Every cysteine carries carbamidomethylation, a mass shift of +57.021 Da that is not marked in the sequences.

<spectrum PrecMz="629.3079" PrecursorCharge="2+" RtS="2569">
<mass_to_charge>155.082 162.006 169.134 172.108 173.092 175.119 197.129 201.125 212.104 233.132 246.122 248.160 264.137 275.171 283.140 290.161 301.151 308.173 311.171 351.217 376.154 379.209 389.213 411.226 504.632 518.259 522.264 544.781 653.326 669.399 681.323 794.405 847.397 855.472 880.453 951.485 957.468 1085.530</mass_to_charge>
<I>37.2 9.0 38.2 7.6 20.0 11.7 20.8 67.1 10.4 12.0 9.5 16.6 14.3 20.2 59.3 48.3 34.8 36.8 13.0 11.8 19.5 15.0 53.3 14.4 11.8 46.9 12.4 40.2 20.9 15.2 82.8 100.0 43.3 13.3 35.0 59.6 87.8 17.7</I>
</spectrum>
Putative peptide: ATQYLYENGAK, probability 0.99
Error: -2.0 ppm | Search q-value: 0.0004 | Protein match: dolichyl-diphosphooligosaccharide--protein glycotransferase (THAPSDRAFT_4160, B8C135) | Position in protein: 63-73 | Stretches of unproven order: A1-T2, G9-K11
Assigned peaks:
- 275.17: y3
- 389.21: y4
- 518.26: y5
- 681.32: y6
- 794.41: y7
- 957.47: y8
- 1085.53: y9
- 173.09: b2
- 301.15: b3
- 201.13: y2-NH3
- 155.08: b2-H2O
- 283.14: b3-H2O

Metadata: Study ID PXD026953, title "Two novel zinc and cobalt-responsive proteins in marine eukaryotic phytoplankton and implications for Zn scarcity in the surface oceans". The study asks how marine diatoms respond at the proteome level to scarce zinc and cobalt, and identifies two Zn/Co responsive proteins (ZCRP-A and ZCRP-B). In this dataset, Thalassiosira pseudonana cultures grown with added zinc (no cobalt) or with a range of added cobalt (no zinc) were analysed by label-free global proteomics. Log-phase biomass pooled from duplicate cultures; SDS/HEPES lysis, DTT/iodoacetamide, magnetic bead (SP3-like) cleanup, overnight trypsin digestion; reverse-phase LC-MS/MS on a Q Exactive, technical triplicate injections, spectral counting. For digestion, trypsin was used. Acquisition was done on Q Exactive.